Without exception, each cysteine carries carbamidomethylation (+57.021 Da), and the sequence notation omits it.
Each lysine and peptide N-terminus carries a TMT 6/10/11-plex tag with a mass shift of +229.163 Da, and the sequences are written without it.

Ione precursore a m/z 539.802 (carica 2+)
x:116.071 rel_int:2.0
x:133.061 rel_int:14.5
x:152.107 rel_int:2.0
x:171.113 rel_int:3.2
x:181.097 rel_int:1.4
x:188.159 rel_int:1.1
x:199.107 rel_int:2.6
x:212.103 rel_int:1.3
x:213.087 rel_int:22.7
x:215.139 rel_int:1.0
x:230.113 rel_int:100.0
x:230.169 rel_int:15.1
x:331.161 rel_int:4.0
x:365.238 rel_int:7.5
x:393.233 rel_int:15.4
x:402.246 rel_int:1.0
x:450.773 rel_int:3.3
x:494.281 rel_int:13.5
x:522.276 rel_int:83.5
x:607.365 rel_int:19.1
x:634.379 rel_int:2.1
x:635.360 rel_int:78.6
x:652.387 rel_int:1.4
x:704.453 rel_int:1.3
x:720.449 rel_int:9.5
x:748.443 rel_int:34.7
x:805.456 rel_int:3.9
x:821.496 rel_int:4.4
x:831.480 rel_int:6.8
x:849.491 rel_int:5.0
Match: YELLTPN
Confidence: secure, 99%
Intensity explained: 96%
Cleavages seen: 6 of 6
Peptide ends: one end was not made by the enzyme
Order not shown by the fragments: none
Identified fragments: y1 133.06, y2 230.11, y3 331.16, b1 393.23, b2 522.28, b3 635.36, b4 748.44, b5 849.49, y2-H2O 212.10, y2-NH3 213.09, b5-H2O 831.48, a1 365.24, a2 494.28, a3 607.37, a4 720.45, a5 821.50, int TP-CO 171.11, int TP-H2O 181.10, int TP 199.11, int LT 215.14, tag ion 230.17

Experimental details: The sample was sourced from Drosophila melanogaster. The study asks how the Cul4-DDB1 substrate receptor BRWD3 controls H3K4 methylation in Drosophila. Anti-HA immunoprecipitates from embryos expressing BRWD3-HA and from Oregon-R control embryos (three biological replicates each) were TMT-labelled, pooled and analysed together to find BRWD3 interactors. The proteins underwent trypsin digestion. Spectra were recorded on Orbitrap Fusion using HCD fragmentation.